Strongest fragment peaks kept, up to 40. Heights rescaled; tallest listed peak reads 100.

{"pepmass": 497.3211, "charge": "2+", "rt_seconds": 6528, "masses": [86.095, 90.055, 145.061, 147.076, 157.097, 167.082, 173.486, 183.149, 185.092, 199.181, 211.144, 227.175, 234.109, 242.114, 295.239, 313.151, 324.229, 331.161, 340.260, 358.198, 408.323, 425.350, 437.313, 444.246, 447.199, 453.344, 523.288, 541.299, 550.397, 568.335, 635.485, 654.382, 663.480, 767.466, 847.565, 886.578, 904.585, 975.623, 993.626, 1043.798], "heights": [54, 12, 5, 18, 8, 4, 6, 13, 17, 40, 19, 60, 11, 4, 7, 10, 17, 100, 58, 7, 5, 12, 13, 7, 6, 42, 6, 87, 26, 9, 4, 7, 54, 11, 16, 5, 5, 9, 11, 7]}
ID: LLLLPLPSGA, very strong
Modified residues: none | Elemental formula: C48H84N10O12 | Calculated mass: 992.6270 Da | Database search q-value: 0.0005 | Neutral mass: 992.628 Da
Peak identities:
86.095	immonium L/I
90.055	y1
145.061	internal-SG
147.076	y2
157.097	internal-PS-CO
167.082	internal-PS-H2O
183.149	internal-LP-CO
185.092	internal-PS
199.181	a2
211.144	internal-LP
227.175	b2
234.109	y3
242.114	internal-PSG
313.151	y4-H2O
324.229	internal-LLP
331.161	y4
340.260	b3
425.350	a4
437.313	internal-LLLP
444.246	y5
453.344	b4
523.288	y6-H2O
541.299	y6
550.397	b5
635.485	a6
654.382	y7
663.480	b6
767.466	y8
847.565	b8
886.578	b9-H2O
904.585	b9

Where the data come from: The sample was obtained from Homo sapiens. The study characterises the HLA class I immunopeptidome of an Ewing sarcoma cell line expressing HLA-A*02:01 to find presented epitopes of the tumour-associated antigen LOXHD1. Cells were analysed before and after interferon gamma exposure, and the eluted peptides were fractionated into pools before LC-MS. Sample conditions: run type: fraction series; strain: SK-N-MC expressing HLA-A*02:01; material: cells; health: Ewing sarcoma; treatment: untreated; extract: HLA class I peptides (bb7.2 immunoprecipitation); fraction: 9. Protease treatment was omitted before the peptides were measured. The experiment used Orbitrap Fusion as its mass spectrometer.